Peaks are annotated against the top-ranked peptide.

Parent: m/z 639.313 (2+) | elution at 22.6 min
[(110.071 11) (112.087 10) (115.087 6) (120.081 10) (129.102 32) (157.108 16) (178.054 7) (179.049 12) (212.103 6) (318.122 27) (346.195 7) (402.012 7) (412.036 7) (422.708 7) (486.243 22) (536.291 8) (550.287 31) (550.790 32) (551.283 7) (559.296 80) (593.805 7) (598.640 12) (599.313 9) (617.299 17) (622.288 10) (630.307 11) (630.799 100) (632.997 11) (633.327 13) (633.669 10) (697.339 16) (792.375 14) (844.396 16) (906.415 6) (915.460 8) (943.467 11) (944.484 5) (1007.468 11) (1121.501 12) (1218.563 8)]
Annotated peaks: y1+ +C[Carbamidomethyl] = 179.049; y6+ = 792.375; y7+ +N = 906.415; y8+ +T = 1007.468; y9+ +N = 1121.501; b4+ = 486.243; b6+ +PN = 697.339; b7+ +F = 844.396; b7++ = 422.708; b8+ +V = 943.467; b9++ +R = 550.287; y2-NH3+ = 318.122; parent-H2O++ = 630.307; parent-NH3++ = 630.799; int NP = 212.103; Imm-R-NH3 = 112.087; Imm-F = 120.081; b9++ 13C = 550.790
Leading candidate: RNTNPNFVRC[Carbamidomethyl]
Reliability: 99%
Theoretical neutral mass: 1276.6095 Da | Matched intensity: 54% | Backbone bonds with an ion: 8 of 9 | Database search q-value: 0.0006 | Precursor neutral mass: 1276.611 Da | Order not shown by the fragments: P5-N6

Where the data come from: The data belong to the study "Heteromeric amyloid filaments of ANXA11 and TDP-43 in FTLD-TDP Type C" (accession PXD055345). Origin (species): Homo sapiens. Sample conditions: material: prefrontal cortex, sarkosyl-insoluble filament extract; clinical group: FTLD-TDP type C; extract: sarkosyl-insoluble, chymotrypsin digest; fraction: 3. The digestion used chymotrypsin. The instrument in this experiment was Q Exactive Plus; ions were fragmented by HCD.